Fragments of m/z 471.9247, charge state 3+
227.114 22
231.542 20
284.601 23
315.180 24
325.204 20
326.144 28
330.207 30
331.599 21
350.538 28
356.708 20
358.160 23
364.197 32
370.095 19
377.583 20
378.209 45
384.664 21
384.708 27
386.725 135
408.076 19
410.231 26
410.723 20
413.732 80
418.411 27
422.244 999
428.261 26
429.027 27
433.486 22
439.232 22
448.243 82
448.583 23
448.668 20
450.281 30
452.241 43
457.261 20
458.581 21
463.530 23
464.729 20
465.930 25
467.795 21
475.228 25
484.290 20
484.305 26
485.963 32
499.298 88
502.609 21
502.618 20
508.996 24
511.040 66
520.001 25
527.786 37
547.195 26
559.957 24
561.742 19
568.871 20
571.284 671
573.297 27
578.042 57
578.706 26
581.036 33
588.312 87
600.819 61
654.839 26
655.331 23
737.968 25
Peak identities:
ion	m/z
y4	475.228
y5 +I	588.312
y7++ +VR	422.244
y10++ +EID	600.819
b5	571.284
b7++ +VR	413.732
b9++ +ID	527.786
y6-NH3++	364.197
b3-NH3	326.144
b4-NH3	439.232
a3	315.180
internal EID	358.160
internal IDVR	484.290
Match: GREIDVRIDRNA
How sure: 45%
Could also be: GREIDVRLDRNA, probability 45%
These differ only by I and L, which have the same mass.
Precursor neutral mass: 1412.752 Da

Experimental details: Organism(s): Mus musculus. Note that the peptides were measured with no protease digestion. Which instrument? timsTOF HT.